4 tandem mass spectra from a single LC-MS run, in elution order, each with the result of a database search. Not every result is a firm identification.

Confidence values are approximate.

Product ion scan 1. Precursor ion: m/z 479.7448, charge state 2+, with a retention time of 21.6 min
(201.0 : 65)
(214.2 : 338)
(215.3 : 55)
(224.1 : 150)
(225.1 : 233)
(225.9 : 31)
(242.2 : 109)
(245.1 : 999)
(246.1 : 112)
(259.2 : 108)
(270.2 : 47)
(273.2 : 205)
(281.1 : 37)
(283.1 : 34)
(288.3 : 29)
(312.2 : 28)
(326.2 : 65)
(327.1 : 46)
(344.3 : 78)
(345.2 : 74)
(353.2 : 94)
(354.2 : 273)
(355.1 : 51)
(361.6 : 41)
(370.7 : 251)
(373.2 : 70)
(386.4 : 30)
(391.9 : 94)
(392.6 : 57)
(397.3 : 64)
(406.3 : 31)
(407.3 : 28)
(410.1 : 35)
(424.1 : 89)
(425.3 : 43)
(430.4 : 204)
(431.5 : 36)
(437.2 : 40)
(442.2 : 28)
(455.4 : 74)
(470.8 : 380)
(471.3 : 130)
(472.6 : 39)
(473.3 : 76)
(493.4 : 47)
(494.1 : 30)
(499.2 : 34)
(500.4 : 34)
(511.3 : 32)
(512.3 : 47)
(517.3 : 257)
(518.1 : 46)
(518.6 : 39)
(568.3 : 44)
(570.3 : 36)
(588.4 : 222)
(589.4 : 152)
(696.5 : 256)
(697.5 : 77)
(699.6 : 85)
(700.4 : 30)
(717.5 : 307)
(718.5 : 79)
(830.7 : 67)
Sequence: QLEASGKPE
P(correct): 99%
Molecular formula: C40H67N11O16
Intensity explained: 63%
Bonds covered: 6 of 8
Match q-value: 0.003
Specificity: one end was not made by the enzyme
Assigned peaks: a2 (214.2) | b2-H2O (224.1) | b2-NH3 (225.1) | b2 (242.2) | y2 (245.1) | y5²⁺ (259.2) | b3-H2O (353.2) | b3-NH3 (354.2) | b3-NH3 isotope (355.1) | y3 (373.2) | b4-H2O (424.1) | y4 (430.4) | y4 isotope (431.5) | b4 (442.2) | parent-H2O²⁺ (470.8) | b5-H2O (511.3) | b5-NH3 (512.3) | y5 (517.3) | b6-H2O (568.3) | y6-H2O (570.3) | y6 (588.4) | b7-H2O (696.5) | y7 (717.5) | y7 isotope (718.5)

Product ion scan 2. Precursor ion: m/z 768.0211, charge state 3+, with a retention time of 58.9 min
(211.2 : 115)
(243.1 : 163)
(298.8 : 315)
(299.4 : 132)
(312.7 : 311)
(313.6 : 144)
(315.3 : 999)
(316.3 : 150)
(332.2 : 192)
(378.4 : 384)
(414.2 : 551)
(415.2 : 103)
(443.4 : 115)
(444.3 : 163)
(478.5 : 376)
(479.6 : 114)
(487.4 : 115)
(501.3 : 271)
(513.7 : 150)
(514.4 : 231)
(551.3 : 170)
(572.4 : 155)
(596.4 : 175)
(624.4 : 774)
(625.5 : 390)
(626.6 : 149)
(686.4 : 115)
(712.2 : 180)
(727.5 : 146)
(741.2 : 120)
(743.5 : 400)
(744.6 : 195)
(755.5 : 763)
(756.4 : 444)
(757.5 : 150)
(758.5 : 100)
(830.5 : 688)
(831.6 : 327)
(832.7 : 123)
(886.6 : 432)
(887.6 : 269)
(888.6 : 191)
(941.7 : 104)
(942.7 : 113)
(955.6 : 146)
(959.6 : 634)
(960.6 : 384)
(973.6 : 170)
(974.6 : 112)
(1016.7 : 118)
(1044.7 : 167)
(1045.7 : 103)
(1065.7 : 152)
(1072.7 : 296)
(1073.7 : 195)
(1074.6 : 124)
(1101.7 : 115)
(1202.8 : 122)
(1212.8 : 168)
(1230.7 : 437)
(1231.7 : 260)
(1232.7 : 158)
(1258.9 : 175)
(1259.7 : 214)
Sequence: M[Oxidation]GINPIMMS[Dehydrated]AGELESGNAGEPAK
P(correct): 50%
Other candidates: MGINPIMM[Oxidation]S[Dehydrated]AGELESGNAGEPAK - 20%; MGINPIM[Oxidation]MS[Dehydrated]AGELESGNAGEPAK - 15%
The peaks do not settle the modification site.
Assigned peaks (top candidate): y3 (315.3) | y4 (444.3) | y5 or a5 (501.3) | b11²⁺ (551.3) | y6 (572.4) | b6-H2O (624.4) | b6-H2O isotope (625.5) | y7 (686.4) | y8 (743.5) | y8 isotope (744.6) | b7-H2O (755.5) | b7-H2O isotope (756.4) | y9 (830.5) | y9 isotope (831.6) | b8-H2O (886.6) | b9-H2O (955.6) | y10 (959.6) | y10 isotope (960.6) | b9 (973.6) | b9 isotope (974.6) | b10 (1044.7) | b10 isotope (1045.7) | y11 (1072.7) | y11 isotope (1073.7) | b11 (1101.7) | b12 (1230.7) | b12 isotope (1231.7) | y13 (1258.9)

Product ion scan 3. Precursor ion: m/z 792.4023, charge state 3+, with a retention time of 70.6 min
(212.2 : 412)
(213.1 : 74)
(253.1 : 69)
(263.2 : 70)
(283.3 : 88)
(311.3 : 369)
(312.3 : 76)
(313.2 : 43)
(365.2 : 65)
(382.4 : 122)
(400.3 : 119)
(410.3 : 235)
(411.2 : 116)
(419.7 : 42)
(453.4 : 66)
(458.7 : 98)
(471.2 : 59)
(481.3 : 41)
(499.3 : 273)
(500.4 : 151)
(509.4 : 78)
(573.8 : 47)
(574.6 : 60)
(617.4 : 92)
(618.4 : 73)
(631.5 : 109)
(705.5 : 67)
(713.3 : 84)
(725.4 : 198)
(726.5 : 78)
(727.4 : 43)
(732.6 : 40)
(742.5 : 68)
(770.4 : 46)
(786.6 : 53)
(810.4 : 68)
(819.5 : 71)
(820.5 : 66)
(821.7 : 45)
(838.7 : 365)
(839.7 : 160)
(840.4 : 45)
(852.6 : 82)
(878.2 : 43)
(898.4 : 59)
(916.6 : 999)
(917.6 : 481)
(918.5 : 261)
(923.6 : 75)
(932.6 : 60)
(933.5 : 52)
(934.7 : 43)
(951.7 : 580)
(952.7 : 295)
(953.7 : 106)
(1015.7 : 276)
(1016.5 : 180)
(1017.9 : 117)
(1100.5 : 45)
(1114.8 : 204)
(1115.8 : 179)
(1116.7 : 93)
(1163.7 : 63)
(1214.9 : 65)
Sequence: HDFVPELIPNVVVPSDMD[Dehydrated]ELK
P(correct): 45%
Other candidates: HDFVPELIPNVVVPSDMDE[Dehydrated]LK - 25%; HDFVPELIPNVVVPSD[Dehydrated]MDELK - 15%
The peaks do not settle the modification site.
Assigned peaks (top candidate): b3 (400.3) | y7²⁺ (410.3) | b4 (499.3) | y5 (617.4) | b11²⁺ (631.5) | y13²⁺ (713.3) | b6 (725.4) | b6 isotope (726.5) | y6 (732.6) | y7 (819.5) | b7 (838.7) | b7 isotope (839.7) | y8 (916.6) | y8 isotope (917.6) | b8 (951.7) | b8 isotope (952.7) | y9 (1015.7) | y9 isotope (1016.5) | y10 (1114.8) | y10 isotope (1115.8)

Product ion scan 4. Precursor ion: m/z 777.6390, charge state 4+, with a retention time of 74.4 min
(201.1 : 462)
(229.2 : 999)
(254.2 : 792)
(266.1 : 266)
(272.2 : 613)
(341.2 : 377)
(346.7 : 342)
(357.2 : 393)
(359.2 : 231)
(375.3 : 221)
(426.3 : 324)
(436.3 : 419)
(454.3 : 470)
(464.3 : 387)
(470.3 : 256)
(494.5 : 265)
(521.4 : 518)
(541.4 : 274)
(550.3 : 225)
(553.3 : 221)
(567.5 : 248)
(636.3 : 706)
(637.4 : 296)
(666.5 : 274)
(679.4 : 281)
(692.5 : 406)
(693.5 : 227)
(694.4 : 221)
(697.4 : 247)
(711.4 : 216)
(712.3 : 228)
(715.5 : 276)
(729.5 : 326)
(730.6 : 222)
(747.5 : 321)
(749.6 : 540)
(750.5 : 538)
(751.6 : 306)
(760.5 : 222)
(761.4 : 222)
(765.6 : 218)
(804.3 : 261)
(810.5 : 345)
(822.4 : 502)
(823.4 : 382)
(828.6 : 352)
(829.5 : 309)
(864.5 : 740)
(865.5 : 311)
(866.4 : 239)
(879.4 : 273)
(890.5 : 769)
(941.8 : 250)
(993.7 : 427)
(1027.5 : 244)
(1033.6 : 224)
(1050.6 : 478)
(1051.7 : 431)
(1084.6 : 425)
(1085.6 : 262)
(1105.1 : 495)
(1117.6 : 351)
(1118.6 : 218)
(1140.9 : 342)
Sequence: ISALSEAGVIYVMTHDSIGLGEDGPTHQPI
P(correct): 99%
Molecular formula: C136H215N35O46S
Intensity explained: 33%
Bonds covered: 13 of 29
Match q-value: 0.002
Specificity: one end was not made by the enzyme
Assigned peaks: b2 (201.1) | y2 (229.2) | b3 (272.2) | y3 (357.2) | y7²⁺ (375.3) | y4 (494.5) | y6 (692.5) | y6 isotope (693.5) | b8 (729.5) | y7 (749.6) | b9 (828.6) | y8 (864.5) | y8 isotope (865.5) | b10 (941.8) | y9 (993.7) | y10-NH3 (1033.6) | y10 (1050.6) | y21²⁺ (1140.9)

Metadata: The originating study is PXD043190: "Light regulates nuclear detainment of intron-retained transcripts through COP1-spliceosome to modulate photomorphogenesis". The sample was taken from Arabidopsis thaliana. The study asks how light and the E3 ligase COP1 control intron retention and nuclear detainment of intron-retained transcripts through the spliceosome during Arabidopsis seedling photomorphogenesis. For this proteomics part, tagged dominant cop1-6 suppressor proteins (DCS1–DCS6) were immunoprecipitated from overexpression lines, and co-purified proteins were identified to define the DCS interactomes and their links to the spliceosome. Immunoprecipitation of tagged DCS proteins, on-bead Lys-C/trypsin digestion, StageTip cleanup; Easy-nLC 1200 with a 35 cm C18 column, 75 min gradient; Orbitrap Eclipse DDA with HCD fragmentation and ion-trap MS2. Conditions of this sample: genotype: DCS4 overexpression (Flag tag); treatment: immunoprecipitation bait DCS4 (Flag tag). Digestion: trypsin. Fragmentation mode: HCD. Fragments were measured at unit resolution, so match them within 0.5 m/z.